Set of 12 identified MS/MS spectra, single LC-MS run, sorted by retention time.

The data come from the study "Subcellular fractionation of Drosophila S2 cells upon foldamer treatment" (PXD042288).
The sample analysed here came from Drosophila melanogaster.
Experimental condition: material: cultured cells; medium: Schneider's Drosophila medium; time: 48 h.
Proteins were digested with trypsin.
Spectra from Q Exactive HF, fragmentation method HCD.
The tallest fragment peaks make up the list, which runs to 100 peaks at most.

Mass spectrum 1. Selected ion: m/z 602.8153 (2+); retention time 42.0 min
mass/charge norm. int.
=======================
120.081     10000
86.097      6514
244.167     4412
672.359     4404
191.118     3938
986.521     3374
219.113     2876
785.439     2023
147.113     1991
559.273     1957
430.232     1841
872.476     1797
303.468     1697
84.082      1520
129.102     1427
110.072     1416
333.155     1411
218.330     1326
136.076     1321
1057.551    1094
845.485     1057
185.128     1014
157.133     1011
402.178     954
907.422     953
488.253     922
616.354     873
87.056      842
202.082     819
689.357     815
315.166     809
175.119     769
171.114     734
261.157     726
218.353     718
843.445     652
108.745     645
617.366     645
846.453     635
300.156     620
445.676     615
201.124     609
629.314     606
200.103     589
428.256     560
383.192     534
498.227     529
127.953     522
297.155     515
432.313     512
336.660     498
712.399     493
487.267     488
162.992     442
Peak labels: 120.081 (immonium F), 86.097 (immonium L/I), 244.167 (y2), 672.359 (y6), 191.118 (a2), 986.521 (y9), 219.113 (b2), 785.439 (y7), 147.113 (y1), 559.273 (y5), 430.232 (y4), 872.476 (y8), 84.082 (immonium K-17), 129.102 (y1-18), 333.155 (b3), 1057.551 (y10), 402.178 (b4-18), 87.056 (immonium N), 202.082 (int. NS), 315.166 (int. NSI), 300.156 (int. LEG), 201.124 (int. SI), 297.155 (int. NSI-18)
Best match: FANSILEGEPK - 0.99
Error: +2.1 ppm; Bond coverage: 9 of 10

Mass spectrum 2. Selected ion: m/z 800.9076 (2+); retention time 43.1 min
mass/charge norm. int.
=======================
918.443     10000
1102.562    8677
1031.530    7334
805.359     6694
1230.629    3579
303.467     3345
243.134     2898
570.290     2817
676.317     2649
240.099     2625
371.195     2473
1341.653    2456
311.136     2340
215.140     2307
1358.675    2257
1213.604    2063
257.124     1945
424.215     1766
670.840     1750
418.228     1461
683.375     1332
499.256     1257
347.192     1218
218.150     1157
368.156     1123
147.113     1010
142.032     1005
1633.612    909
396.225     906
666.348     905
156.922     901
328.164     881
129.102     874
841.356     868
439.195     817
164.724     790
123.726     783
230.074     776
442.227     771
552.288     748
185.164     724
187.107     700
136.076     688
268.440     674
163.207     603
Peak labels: 918.443 (y8), 1102.562 (y10), 1031.530 (y9), 805.359 (y7), 1230.629 (y11), 243.134 (b2), 570.290 (b5), 676.317 (y6), 371.195 (b3), 1341.653 (y12-17), 215.140 (a2), 1358.675 (y12), 1213.604 (y11-17), 257.124 (int. QQ), 670.840 (y12-18^2+), 418.228 (y4), 683.375 (b6), 499.256 (b4), 347.192 (y3), 218.150 (y2), 147.113 (y1), 666.348 (b6-17), 328.164 (int. QQA), 129.102 (y1-18)
Best match: LEQQALLEEEAEAK - 0.99
Error: +0.9 ppm; Bond coverage: 11 of 13

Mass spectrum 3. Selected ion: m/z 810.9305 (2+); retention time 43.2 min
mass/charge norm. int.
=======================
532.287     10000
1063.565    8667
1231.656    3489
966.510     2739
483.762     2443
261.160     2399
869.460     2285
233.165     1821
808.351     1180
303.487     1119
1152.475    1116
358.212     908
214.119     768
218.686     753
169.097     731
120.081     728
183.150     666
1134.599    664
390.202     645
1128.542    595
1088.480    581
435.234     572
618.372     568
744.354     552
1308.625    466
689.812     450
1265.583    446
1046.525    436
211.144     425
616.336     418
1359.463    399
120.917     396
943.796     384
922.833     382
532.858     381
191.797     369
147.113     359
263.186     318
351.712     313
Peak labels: 532.287 (y11^2+), 1063.565 (y11), 1231.656 (y13), 966.510 (y10), 483.762 (y10^2+), 261.160 (b2), 869.460 (y9), 233.165 (a2), 169.097 (int. PA), 120.081 (immonium F), 1134.599 (y12), 390.202 (b3), 435.234 (y9^2+), 616.336 (y13^2+)
Best match: IFEPAPPPNANGAIGR - 0.90
Error: +2.7 ppm; Bond coverage: 6 of 15

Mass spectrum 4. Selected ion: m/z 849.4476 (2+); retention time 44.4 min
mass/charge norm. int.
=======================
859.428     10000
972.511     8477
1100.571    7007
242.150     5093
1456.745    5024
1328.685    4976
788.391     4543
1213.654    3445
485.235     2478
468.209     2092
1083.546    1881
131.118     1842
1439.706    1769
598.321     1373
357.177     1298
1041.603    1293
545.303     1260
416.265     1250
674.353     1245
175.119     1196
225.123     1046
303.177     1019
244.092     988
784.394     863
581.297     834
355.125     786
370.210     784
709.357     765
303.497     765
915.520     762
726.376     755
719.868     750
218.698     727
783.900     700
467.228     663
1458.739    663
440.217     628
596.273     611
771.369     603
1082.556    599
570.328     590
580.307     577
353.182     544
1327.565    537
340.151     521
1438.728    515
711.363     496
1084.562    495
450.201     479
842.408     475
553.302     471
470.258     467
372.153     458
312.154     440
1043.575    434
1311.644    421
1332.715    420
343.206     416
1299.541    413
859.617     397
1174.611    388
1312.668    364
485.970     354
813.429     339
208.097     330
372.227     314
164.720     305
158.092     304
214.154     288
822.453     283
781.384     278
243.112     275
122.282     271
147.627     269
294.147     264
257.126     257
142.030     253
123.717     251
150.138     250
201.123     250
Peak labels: 859.428 (y7), 972.511 (y8), 1100.571 (y9), 242.150 (b2), 1456.745 (y12), 1328.685 (y11), 788.391 (y6), 1213.654 (y10), 485.235 (b4), 468.209 (b4-17), 1083.546 (y9-17), 1439.706 (y12-17), 598.321 (b5), 357.177 (int. QDL), 545.303 (y4), 416.265 (y3), 674.353 (y5), 175.119 (y1), 225.123 (b2-17), 303.177 (y2), 244.092 (int. QD), 784.394 (y13-17^2+), 581.297 (b5-17), 370.210 (b3), 709.357 (b6-17), 726.376 (b6), 719.868 (y12-18^2+), 783.900 (y13-18^2+), 467.228 (b4-18), 771.369 (y6-17), 1082.556 (y9-18), 570.328 (a5), 580.307 (b5-18), 353.182 (b3-17), 1438.728 (y12-18), 842.408 (y7-17), 470.258 (int. DLQL), 372.153 (int. QQD), 1311.644 (y11-17), 158.092 (y1-17), 214.154 (a2), 257.126 (int. QQ)
Best match: LQQDLQLANEEIQR - 0.99
Error: +3.7 ppm; Bond coverage: 12 of 13

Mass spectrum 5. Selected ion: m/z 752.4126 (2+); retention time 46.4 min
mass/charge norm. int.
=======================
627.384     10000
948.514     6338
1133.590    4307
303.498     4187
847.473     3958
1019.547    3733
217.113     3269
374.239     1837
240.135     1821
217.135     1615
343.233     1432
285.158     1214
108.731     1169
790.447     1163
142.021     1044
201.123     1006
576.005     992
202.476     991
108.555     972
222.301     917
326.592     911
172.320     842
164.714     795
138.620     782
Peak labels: 627.384 (y6), 948.514 (y9), 1133.590 (y11), 847.473 (y8), 1019.547 (y10), 374.239 (y3), 240.135 (b3-18), 285.158 (int. GLN), 790.447 (y7), 201.123 (b2)
Best match: VTGLNATGYPGVNLK - 0.99
Error: +0.9 ppm; Bond coverage: 8 of 14

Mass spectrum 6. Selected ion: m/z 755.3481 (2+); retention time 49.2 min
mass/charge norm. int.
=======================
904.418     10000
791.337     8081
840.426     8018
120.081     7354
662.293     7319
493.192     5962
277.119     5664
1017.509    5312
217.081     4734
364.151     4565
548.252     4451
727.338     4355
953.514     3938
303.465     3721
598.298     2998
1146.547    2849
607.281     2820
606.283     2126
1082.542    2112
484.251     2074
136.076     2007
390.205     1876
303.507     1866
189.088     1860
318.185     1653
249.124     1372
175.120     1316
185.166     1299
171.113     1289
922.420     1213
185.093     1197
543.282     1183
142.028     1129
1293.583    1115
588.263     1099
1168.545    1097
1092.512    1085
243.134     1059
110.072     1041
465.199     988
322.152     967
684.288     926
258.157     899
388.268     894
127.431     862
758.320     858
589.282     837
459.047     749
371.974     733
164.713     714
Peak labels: 904.418 (y7), 791.337 (y6), 840.426 (y7-64), 120.081 (immonium F), 662.293 (y5), 493.192 (b4), 277.119 (int. EF), 1017.509 (y8), 217.081 (b2), 364.151 (b3), 548.252 (y4), 727.338 (y6-64), 598.298 (y5-64), 1146.547 (y9), 606.283 (b5), 1082.542 (y9-64), 484.251 (y4-64), 390.205 (int. FEI), 189.088 (a2), 249.124 (int. EF-28), 175.120 (y1), 588.263 (b5-18), 243.134 (int. EI), 465.199 (a4), 322.152 (y2), 258.157 (y2-64)
Best match: SEFEILENPEM(ox)R - 0.99
Error: -0.0 ppm; Bond coverage: 9 of 11

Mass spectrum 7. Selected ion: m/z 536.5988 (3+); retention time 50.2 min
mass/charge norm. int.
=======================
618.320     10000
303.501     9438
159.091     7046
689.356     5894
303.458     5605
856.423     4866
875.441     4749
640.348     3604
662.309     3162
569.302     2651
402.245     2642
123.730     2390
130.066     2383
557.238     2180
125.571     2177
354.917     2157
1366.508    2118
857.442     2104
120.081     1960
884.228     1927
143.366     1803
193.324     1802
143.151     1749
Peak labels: 618.320 (y6), 159.091 (immonium W), 689.356 (y7), 875.441 (y8), 662.309 (b6), 402.245 (y4), 120.081 (immonium F)
Best match: LETGNFAWASEGVAR - 0.90
Error: +0.4 ppm; Bond coverage: 5 of 14

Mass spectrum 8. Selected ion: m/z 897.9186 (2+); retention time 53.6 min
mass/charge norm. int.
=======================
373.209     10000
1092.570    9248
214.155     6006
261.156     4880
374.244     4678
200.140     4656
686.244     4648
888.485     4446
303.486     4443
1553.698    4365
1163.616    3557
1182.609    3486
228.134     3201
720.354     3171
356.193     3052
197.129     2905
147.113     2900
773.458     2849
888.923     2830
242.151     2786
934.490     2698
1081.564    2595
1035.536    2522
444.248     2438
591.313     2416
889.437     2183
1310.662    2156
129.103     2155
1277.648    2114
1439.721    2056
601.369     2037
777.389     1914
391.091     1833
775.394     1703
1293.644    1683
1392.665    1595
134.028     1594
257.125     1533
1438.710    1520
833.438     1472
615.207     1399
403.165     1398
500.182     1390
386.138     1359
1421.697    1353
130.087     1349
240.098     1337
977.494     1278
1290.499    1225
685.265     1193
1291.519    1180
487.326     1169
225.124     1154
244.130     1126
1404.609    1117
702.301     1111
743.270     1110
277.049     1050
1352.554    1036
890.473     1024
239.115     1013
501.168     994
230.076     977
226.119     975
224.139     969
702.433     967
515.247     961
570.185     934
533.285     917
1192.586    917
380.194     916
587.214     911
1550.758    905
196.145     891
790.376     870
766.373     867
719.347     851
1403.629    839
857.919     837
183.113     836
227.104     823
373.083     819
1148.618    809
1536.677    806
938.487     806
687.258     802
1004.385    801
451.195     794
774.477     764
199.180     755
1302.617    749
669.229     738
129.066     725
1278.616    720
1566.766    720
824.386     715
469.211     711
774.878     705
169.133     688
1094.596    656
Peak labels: 1092.570 (y10), 214.155 (a2), 261.156 (y2), 374.244 (y3), 686.244 (b6-17), 888.485 (y8), 1553.698 (y14), 1163.616 (y11), 147.113 (y1), 773.458 (y7), 888.923 (prec-18^2+), 242.151 (b2), 1035.536 (y9), 129.103 (y1-18), 1277.648 (y12), 601.369 (y5), 391.091 (int. C[+58.0055]DN), 1392.665 (y13), 615.207 (b5-17), 403.165 (b3), 500.182 (b4-18), 386.138 (b3-17), 130.087 (y1-17), 1290.499 (b12-18), 685.265 (b6-18), 487.326 (y4), 225.124 (b2-17), 244.130 (y2-17), 743.270 (b7-17), 277.049 (int. C[+58.0055]D), 501.168 (b4-17), 230.076 (int. DN), 224.139 (b2-18), 1536.677 (y14-17), 1004.385 (b9-18), 129.066 (int. AG)
Best match: QLC[+58.0055]DNAGFDATNILNK - 0.90
Probably mixed in: NLQQQTFTIEFAPEK [z=2] - 228.134 (b2), 356.193 (b3), 373.209 (y3), 444.248 (y4), 591.313 (y5), 720.354 (y6), 833.438 (y7), 934.490 (y8), 1081.564 (y9), 1182.609 (y10), 1310.662 (y11)

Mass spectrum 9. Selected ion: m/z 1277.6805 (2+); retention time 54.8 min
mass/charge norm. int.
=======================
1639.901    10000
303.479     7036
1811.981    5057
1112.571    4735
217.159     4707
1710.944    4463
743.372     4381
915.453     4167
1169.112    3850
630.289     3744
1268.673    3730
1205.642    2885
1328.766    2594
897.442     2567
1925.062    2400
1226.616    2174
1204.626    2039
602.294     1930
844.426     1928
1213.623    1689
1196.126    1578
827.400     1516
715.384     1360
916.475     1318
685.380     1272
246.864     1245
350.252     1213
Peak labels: 1639.901 (y15), 1811.981 (y17), 1112.571 (b20^2+), 1710.944 (y16), 743.372 (b6), 915.453 (b8), 1169.112 (b21^2+), 630.289 (b5), 1268.673 (prec-18^2+), 1328.766 (y12), 897.442 (b8-18), 1925.062 (y18), 1226.616 (b11), 1204.626 (b22^2+), 602.294 (a5), 844.426 (b7), 1196.126 (y22^2+)
Best match: YISEHLTAPVDELGRDSLINIAK - 0.90
Error: +1.0 ppm; Bond coverage: 9 of 22

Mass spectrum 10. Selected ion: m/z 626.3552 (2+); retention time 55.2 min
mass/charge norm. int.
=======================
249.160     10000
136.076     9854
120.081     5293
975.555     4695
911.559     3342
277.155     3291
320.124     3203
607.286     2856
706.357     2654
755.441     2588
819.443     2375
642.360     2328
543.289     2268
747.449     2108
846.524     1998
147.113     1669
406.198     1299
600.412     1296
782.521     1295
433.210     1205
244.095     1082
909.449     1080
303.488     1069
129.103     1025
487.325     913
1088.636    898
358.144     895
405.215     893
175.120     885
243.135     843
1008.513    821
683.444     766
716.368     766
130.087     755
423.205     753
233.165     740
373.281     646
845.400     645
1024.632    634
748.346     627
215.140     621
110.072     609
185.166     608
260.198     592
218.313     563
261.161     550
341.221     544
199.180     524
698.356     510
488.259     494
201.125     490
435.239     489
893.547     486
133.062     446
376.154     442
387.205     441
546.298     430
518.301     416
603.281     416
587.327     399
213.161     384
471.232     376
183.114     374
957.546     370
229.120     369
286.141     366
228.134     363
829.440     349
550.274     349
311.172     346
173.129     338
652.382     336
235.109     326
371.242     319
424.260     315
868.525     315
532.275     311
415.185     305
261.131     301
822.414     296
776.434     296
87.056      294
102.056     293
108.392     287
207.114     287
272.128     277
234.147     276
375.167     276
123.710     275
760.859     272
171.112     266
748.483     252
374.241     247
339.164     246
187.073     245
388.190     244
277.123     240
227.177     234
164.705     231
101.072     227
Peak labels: 249.160 (a2), 136.076 (immonium Y), 975.555 (y8), 911.559 (y8-64), 277.155 (b2), 747.449 (y6), 147.113 (y1), 406.198 (b3), 600.412 (y5), 782.521 (y7-64), 129.103 (y1-18), 487.325 (y4), 1088.636 (y9), 358.144 (int. EVM(ox)-18), 683.444 (y6-64), 130.087 (y1-17), 373.281 (y3), 260.198 (y2), 341.221 (int. LNI), 488.259 (int. M(ox)LNI), 376.154 (int. EVM(ox)), 957.546 (y8-18), 87.056 (immonium N), 102.056 (immonium E), 388.190 (b3-18)
Best match: YLEVM(ox)LNIIK - 0.99
Error: +1.1 ppm; Bond coverage: 9 of 9
Probably mixed in: GDFILVGDLM(ox)R [z=2] - 175.120 (y1), 320.124 (b3), 433.210 (b4), 435.239 (y3), 607.286 (y5), 706.357 (y6), 819.443 (y7)

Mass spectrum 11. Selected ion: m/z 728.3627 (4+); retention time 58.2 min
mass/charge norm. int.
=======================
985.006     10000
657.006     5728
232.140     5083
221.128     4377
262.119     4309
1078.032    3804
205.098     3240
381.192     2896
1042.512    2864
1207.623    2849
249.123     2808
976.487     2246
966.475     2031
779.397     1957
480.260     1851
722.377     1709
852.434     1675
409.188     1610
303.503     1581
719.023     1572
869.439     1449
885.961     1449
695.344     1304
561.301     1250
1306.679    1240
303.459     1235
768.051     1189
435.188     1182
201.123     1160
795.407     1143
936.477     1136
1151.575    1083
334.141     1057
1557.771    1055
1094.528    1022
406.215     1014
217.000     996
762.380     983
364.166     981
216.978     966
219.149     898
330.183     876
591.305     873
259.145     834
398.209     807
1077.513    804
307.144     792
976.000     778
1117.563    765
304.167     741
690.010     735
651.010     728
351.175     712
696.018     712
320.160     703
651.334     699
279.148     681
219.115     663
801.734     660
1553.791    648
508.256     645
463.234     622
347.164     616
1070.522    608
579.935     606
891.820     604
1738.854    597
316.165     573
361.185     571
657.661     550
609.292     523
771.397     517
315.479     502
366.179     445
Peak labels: 985.006 (y18^2+), 657.006 (y18^3+), 232.140 (y2), 221.128 (int. TF-28), 262.119 (b3), 1078.032 (y20^2+), 205.098 (b2), 381.192 (a4), 1042.512 (y19^2+), 1207.623 (y11), 249.123 (int. TF), 976.487 (y18-17^2+), 966.475 (y9), 779.397 (y14^2+), 480.260 (a5), 722.377 (y13^2+), 852.434 (y8), 409.188 (b4), 719.023 (y20^3+), 885.961 (y16^2+), 695.344 (y19^3+), 561.301 (y5), 1306.679 (y12), 768.051 (y21^3+), 435.188 (int. TFAD), 201.123 (int. VT), 795.407 (y7), 936.477 (y17^2+), 1151.575 (y21^2+), 334.141 (int. FAD), 1557.771 (y14), 1094.528 (y10), 398.209 (y7^2+), 1077.513 (y10-17), 976.000 (y18-18^2+), 304.167 (int. GFV), 351.175 (int. VNH), 320.160 (int. TFA), 219.115 (int. FA), 801.734 (y22^3+), 508.256 (b5), 347.164 (y3), 609.292 (b6)
Best match: GFGFVTFADPTNVNHVLQNGPHTLDGR - 0.99
Error: +0.3 ppm; Bond coverage: 21 of 26

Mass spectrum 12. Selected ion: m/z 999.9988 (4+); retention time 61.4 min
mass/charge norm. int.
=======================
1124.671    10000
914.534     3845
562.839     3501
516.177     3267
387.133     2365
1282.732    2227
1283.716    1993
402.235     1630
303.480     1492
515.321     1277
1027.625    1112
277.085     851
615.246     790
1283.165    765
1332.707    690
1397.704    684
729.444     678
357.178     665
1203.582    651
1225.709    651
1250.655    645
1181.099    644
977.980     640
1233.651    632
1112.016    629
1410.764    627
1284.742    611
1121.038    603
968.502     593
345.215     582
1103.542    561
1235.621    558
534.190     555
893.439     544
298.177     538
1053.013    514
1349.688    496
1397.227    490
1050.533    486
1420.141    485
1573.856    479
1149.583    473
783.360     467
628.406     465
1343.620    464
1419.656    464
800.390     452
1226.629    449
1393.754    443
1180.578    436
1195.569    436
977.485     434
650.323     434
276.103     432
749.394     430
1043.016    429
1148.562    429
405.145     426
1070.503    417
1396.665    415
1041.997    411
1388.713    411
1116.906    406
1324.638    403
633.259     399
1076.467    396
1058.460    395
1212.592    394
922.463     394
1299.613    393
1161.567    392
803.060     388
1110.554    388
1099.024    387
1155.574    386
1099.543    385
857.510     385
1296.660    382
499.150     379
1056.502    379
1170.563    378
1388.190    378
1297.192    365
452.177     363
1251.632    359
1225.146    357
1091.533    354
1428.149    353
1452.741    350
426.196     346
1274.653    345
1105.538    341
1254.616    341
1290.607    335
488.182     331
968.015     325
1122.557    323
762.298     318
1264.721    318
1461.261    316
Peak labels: 1124.671 (y11), 914.534 (y9), 562.839 (y11^2+), 516.177 (b4-18), 387.133 (b3-18), 1282.732 (y13), 402.235 (y4), 515.321 (y5), 1027.625 (y10), 277.085 (b2), 615.246 (b5-18), 1283.165 (y24^2+), 1332.707 (y25^2+), 729.444 (y7), 357.178 (int. QEV), 1225.709 (y12), 1233.651 (y23^2+), 968.502 (y19-18^2+), 345.215 (y3), 534.190 (b4), 1397.227 (y26^2+), 1573.856 (y15), 628.406 (y6), 1393.754 (y14-17), 276.103 (int. M(ox)Q), 405.145 (b3), 1388.713 (y26-17^2+), 633.259 (b5), 1076.467 (b9), 1058.460 (b9-18), 1161.567 (b31^3+), 857.510 (y8), 1225.146 (y23-17^2+), 1428.149 (b25-18^2+), 1452.741 (y27-17^2+), 1274.653 (y24-17^2+), 762.298 (b6), 1264.721 (y13-18), 1461.261 (y27^2+)
Best match: EM(ox)QEVESNLQEVVFDHLHATAYQGTPLGQTILGPTK - 0.99
Error: +2.1 ppm; Bond coverage: 22 of 35